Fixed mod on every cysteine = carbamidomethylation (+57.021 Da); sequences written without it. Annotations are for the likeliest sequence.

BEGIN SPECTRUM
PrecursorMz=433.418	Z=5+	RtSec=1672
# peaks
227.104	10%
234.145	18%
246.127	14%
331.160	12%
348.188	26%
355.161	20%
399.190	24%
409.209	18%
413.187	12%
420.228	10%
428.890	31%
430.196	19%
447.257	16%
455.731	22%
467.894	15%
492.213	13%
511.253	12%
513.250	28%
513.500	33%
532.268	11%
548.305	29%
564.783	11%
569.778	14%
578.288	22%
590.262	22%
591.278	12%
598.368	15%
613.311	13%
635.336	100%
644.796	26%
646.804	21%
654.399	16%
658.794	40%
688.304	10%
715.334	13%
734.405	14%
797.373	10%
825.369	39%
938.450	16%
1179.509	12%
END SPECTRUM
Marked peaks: y2 (234.15); a2 (246.13); y3-NH3 (331.16); y3 (348.19); internal PEQ (355.16); y11(3+) (409.21); y4 (447.26); y5 (548.31); y10(2+) (564.78); y11(2+) (613.31); y6 (635.34); b10(2+) (646.80); b11(2+) (715.33); y7 (734.41); b7 (938.45)
Candidate: ICLEREHPEQHVSTVNSK
How sure: very high
Modified residues: only the fixed ones
Calculated monoisotopic mass: 2162.0539 Da
Share of listed intensity explained: 42%
Protein: Probable helicase senataxin (SETX, Q7Z333)
Protein positions: 1039-1056

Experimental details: This sample is of Homo sapiens origin. Experimental condition: strain: U2OS; treatment: hydroxyurea; time: 24 h; extract: His10-SUMO-2 conjugate purification (denaturing). Protease used: trypsin. Tandem mass spectra were obtained by HCD.